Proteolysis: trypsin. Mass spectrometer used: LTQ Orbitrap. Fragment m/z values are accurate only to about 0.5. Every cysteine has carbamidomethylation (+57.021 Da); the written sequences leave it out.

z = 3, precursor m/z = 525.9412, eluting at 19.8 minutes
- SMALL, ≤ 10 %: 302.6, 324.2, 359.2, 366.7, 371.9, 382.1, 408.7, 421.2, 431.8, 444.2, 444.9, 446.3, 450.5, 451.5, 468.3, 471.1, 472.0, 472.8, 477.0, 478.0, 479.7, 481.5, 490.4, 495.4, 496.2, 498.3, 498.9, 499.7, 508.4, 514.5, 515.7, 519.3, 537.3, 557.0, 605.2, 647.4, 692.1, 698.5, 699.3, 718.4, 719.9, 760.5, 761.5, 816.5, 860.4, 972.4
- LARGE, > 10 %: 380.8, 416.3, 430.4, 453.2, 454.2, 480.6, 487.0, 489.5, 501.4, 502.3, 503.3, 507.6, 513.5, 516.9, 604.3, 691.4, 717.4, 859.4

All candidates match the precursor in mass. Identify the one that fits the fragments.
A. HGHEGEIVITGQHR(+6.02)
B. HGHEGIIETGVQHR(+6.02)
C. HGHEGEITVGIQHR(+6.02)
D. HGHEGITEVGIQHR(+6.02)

It's A: HGHEGEIVITGQHR(+6.02).

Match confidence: confident
Ions assigned: {"380.8": "b7^2", "430.4": "b8^2", "446.3": "y3", "480.6": "y13^3", "487.0": "b9^2", "503.3": "y4", "537.3": "b10^2", "604.3": "y5", "605.2": "y5+i", "647.4": "b6", "691.4": "y12^2", "698.5": "b13^2", "717.4": "y6", "718.4": "y6+i", "760.5": "b7", "761.5": "b7+i", "816.5": "y7", "859.4": "b8", "860.4": "b8+i", "972.4": "b9"}